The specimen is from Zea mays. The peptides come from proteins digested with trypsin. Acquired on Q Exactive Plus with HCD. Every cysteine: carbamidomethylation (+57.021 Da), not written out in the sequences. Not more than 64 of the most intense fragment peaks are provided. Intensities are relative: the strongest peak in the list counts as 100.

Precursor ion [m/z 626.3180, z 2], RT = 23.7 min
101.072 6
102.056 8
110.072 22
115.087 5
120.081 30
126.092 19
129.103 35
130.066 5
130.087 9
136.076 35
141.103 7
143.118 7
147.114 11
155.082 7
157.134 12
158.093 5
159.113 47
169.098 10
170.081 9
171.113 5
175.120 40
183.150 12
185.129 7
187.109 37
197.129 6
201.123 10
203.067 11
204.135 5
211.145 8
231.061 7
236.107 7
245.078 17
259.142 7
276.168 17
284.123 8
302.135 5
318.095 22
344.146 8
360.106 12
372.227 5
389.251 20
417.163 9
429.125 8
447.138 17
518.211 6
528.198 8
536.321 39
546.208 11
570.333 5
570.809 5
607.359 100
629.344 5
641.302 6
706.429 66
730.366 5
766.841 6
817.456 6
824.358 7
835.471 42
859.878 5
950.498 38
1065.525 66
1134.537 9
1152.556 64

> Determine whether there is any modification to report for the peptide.
No reportable modification.

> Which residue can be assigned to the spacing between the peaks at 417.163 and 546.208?
That is a gap of 129.045, so it matches glutamate (E) (residue mass 129.043).

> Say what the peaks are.
E immonium = 102.06; F immonium = 120.08; VA-CO internal = 143.12; y1-NH3 = 158.09; a2 = 159.11; b2-H2O = 169.10; VA internal = 171.11; y1 = 175.12; b2 = 187.11; SD internal = 203.07; DD internal = 231.06; DE internal = 245.08; y2-NH3 = 259.14; y2 = 276.17; b3-H2O = 284.12; b3 = 302.14; SDD internal = 318.10; DEV internal = 344.15; DDE internal = 360.11; y3-NH3 = 372.23; y3 = 389.25; b4 = 417.16; SDDE internal = 447.14; a5 = 518.21; b5-H2O = 528.20; y4 = 536.32; b5 = 546.21; y5 = 607.36; y6 = 706.43; y7-H2O = 817.46; y7 = 835.47; y8 = 950.50; y9 = 1065.53; y10-H2O = 1134.54; y10 = 1152.56

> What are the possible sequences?
VSDDEVAFLTR
Certainty: 99%

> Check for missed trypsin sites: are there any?
No, none.

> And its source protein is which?
Fructokinase-2 (FRK2, Q6XZ78), residues 209 to 219 (other genes whose proteins hold it: 9).